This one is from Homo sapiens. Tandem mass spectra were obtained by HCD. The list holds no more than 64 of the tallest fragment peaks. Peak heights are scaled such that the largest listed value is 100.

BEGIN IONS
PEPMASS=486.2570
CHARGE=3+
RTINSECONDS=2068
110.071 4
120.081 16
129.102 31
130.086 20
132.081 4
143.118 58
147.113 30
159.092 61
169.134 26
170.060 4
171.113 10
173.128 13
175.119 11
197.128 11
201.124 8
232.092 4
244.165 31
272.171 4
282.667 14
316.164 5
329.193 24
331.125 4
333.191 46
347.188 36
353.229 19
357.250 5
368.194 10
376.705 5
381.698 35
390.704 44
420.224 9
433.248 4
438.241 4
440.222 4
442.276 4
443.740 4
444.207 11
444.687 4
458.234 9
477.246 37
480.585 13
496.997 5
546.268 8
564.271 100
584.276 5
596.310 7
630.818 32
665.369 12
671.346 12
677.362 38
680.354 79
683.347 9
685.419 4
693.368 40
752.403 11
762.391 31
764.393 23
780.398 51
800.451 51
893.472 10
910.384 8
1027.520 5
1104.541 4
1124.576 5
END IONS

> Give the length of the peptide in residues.
The peptide is 13 residues long.

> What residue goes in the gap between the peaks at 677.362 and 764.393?
The spacing comes out at 87.031. That corresponds to serine (S), residue mass 87.032.

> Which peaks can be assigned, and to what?
y1-H2O at 129.102, y1-NH3 at 130.086, y1 at 147.113, immonium W at 159.092, a2 at 169.134, internal-SL-CO at 173.128, b2 at 197.128, internal-SL at 201.124, internal-SGS at 232.092, b5^2 at 282.667, y2-NH3 at 316.164, internal-NES at 331.125, y2 at 333.191, b6^2 at 347.188, b3 at 353.229, b7-H2O^2 at 381.698, b7^2 at 390.704, y3 at 420.224, b8-H2O^2 at 438.241, internal-NESL at 444.207, y4 at 477.246, precursor-NH3^3 at 480.585, y5-H2O at 546.268, y11^2 at 630.818, a6 at 665.369, y12-H2O^2 at 671.346, y6 at 677.362, y12^2 at 680.354, b6 at 693.368, a7 at 752.403, b7-H2O at 762.391, y7 at 764.393, b7 at 780.398, y10 at 1104.541, b11 at 1124.576

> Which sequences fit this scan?
PVRPNESLSGSWK
Certainty: confident, 99%
Runners-up: nothing close

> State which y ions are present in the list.
y1, y2, y3, y4, y6, y7, y10, y11 and y12.

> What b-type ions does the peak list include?
b2, b3, b5, b6, b7 and b11.

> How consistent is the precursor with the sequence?
The deviation from the calculated m/z of 486.2563 is +1.5 ppm.

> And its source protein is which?
Zinc finger protein 704 (ZNF704, Q6ZNC4), residues 104 to 116.